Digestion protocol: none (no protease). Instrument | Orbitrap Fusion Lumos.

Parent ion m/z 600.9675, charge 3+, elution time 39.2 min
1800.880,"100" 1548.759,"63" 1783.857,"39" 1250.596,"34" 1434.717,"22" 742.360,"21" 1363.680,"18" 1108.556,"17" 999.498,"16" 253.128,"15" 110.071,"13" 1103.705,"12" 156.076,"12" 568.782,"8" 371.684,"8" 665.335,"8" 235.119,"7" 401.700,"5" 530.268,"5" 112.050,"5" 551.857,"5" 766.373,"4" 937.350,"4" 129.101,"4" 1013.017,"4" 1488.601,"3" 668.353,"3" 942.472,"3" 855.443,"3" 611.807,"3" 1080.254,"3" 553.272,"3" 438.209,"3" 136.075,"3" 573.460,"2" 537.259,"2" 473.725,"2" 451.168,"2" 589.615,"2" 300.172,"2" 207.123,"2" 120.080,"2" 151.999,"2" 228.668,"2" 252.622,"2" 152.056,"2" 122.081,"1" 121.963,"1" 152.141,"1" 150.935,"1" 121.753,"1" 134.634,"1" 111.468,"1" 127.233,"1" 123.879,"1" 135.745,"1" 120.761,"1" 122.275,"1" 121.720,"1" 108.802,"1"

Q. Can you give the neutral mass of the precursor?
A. M = (m/z − 1.00728) × 3 = 1799.881 Da.

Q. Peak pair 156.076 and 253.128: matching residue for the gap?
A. The interval measures 97.052 and matches proline (P), residue mass 97.053.

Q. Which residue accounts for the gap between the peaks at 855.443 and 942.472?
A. With a residue mass of 87.032, serine (S) matches the gap of 87.029.

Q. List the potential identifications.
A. HRSFVDLSGHNLANPH (99%)

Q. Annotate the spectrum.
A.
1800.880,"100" [prec] 1548.759,"63" [b14] 1783.857,"39" [none] 1250.596,"34" [b11] 1434.717,"22" [b13] 742.360,"21" [b6] 1363.680,"18" [b12] 1108.556,"17" [none] 999.498,"16" [b9] 253.128,"15" [y2] 110.071,"13" [H immonium] 1103.705,"12" [none] 156.076,"12" [y1] 568.782,"8" [b10++] 371.684,"8" [b6++] 665.335,"8" [y6] 235.119,"7" [y2-H2O] 401.700,"5" [y7++] 530.268,"5" [y10++] 112.050,"5" [none] 551.857,"5" [none] 766.373,"4" [b14-NH3++] 937.350,"4" [none] 129.101,"4" [none] 1013.017,"4" [none] 1488.601,"3" [none] 668.353,"3" [none] 942.472,"3" [b8] 855.443,"3" [b7] 611.807,"3" [none] 1080.254,"3" [none] 553.272,"3" [none] 438.209,"3" [y4] 136.075,"3" [none] 573.460,"2" [none] 537.259,"2" [none] 473.725,"2" [y9++] 451.168,"2" [none] 589.615,"2" [none] 300.172,"2" [none] 207.123,"2" [none] 120.080,"2" [F immonium] 151.999,"2" [none] 228.668,"2" [none] 252.622,"2" [none] 152.056,"2" [none] 122.081,"1" [none] 121.963,"1" [none] 152.141,"1" [none] 150.935,"1" [none] 121.753,"1" [none] 134.634,"1" [none] 111.468,"1" [none] 127.233,"1" [none] 123.879,"1" [none] 135.745,"1" [none] 120.761,"1" [none] 122.275,"1" [none] 121.720,"1" [none] 108.802,"1" [none]

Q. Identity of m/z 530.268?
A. m/z 530.268 is assigned as y10++, that is, the last 10 residues (LSGHNLANPH), charge 2+.

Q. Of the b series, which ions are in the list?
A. b6, b7, b8, b9, b10, b11, b12, b13 and b14.

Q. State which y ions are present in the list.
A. y1, y2, y4, y6, y7, y9 and y10.